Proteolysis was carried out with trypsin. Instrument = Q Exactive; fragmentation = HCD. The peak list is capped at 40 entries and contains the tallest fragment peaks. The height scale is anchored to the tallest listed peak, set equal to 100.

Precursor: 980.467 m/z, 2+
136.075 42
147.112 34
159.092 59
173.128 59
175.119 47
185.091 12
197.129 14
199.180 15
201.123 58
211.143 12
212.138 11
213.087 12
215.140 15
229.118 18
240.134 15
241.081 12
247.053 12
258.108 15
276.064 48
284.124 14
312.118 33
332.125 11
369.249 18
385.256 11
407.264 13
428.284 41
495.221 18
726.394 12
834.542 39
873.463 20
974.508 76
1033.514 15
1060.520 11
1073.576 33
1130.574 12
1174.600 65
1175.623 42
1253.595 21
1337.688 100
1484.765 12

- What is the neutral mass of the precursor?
  Multiplying (m/z − 1.00728) by 2 gives a neutral mass of 1958.919 Da.

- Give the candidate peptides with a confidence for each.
  TVDC[Carbamidomethyl]FYTVTFYGALFR, high

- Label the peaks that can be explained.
  * 136.075 = imm Y
* 173.128 = a2
* 175.119 = y1
* 201.123 = b2
* 276.064 = int DC[Carbamidomethyl]
* 726.394 = y6
* 873.463 = y7
* 974.508 = y8
* 1073.576 = y9
* 1337.688 = y11
* 1484.765 = y12

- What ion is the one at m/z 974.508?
  Peak at m/z 974.508, assigned y8: the last 8 residues (TFYGALFR), charge 1+.

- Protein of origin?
  Dual specificity mitogen-activated protein kinase kinase 3 (MAP2K3, P46734), residues 117 to 132.